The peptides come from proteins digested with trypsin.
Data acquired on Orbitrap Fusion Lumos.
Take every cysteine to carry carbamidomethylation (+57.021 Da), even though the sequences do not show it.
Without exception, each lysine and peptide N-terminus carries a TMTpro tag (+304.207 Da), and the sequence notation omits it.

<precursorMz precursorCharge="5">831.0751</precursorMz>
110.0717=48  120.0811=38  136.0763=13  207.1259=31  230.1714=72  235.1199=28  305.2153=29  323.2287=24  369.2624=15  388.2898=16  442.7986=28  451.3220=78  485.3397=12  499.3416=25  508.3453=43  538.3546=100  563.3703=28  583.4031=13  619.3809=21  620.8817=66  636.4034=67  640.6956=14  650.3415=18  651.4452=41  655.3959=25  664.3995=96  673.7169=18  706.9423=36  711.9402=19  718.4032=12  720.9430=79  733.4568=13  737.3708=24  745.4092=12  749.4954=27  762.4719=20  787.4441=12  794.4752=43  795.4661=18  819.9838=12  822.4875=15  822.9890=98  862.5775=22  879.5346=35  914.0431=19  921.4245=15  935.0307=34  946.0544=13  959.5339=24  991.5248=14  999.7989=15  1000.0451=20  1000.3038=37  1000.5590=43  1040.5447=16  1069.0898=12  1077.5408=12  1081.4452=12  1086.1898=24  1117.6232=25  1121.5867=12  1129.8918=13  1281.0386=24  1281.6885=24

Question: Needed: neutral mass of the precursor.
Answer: (m/z − 1.00728) × 5 = 4150.339 Da.

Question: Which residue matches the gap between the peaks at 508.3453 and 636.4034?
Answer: The gap comes to 128.0581. The residue that fits is glutamine (Q), residue mass 128.0586.

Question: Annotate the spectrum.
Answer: imm. H (110.07) | imm. F (120.08) | int(PH-CO) (207.13) | int(PH) (235.12) | whole tag (305.22) | b1^2+ (369.26) | b2^2+ (442.80) | y1 (451.32) | b3^2+ (499.34) | y2 (508.35) | b4^2+ (563.37) | y3-NH3 (619.38) | b5^2+ (620.88) | y3 (636.40) | b6-H2O^2+ (655.40) | b6^2+ (664.40) | b7-H2O^2+ (711.94) | b7^2+ (720.94) | y14^3+ (745.41) | y4 (749.50) | y8^2+ (762.47) | b8^2+ (794.48) | y9^2+ (819.98) | b9^2+ (822.99) | y5 (862.58) | b10^2+ (879.53) | y11^2+ (935.03) | b11^2+ (959.53) | y12^2+ (1000.56) | y13^2+ (1069.09) | y14^2+ (1117.62)

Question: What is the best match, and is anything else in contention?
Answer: KFIQDSIFGLCPHMTEDNKDLIQGK
Confidence: 90%
Other contenders: -